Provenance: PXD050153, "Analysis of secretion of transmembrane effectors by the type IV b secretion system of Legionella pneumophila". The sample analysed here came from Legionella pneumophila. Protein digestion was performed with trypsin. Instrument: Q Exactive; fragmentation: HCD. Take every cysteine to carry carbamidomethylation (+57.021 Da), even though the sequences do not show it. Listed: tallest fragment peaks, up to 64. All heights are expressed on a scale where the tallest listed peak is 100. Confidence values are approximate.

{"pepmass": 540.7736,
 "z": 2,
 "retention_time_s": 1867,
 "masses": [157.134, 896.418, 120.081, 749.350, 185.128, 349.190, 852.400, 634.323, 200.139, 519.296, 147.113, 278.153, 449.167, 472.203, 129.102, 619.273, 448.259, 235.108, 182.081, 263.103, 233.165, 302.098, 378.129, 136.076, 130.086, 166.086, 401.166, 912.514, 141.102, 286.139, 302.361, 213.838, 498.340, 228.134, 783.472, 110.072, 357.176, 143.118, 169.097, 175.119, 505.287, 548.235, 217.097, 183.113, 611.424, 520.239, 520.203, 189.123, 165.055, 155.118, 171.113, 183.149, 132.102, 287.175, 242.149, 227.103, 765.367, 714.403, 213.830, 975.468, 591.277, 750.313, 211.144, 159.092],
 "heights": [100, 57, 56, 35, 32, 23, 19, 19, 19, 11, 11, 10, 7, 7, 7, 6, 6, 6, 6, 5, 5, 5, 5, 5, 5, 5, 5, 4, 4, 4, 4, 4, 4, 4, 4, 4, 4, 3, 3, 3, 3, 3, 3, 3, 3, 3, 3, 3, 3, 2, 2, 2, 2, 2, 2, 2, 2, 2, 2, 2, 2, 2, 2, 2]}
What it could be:
1. ALFDDAVAMK (99%)
Modified residues: none; Formula: C48H77N11O15S; Mass error: +0.5 ppm; Bonds covered: 8 of 9; Order not fixed by the main ion series: A1-L2
Peaks accounted for: 120.081 -> immonium F | 129.102 -> y(1)-18 | 130.086 -> y(1)-17 | 143.118 -> internal-AV-28 | 147.113 -> y(1) | 157.134 -> a(2) | 171.113 -> internal-AV | 185.128 -> b(2) | 235.108 -> internal-FD-28 | 242.149 -> internal-AVA | 263.103 -> internal-FD | 278.153 -> y(2) | 286.139 -> internal-DAV | 302.098 -> internal-DDA | 349.190 -> y(3) | 357.176 -> internal-DAVA | 378.129 -> internal-FDD | 401.166 -> internal-DDAV | 448.259 -> y(4) | 449.167 -> internal-FDDA | 519.296 -> y(5) | 634.323 -> y(6) | 749.350 -> y(7) | 896.418 -> y(8)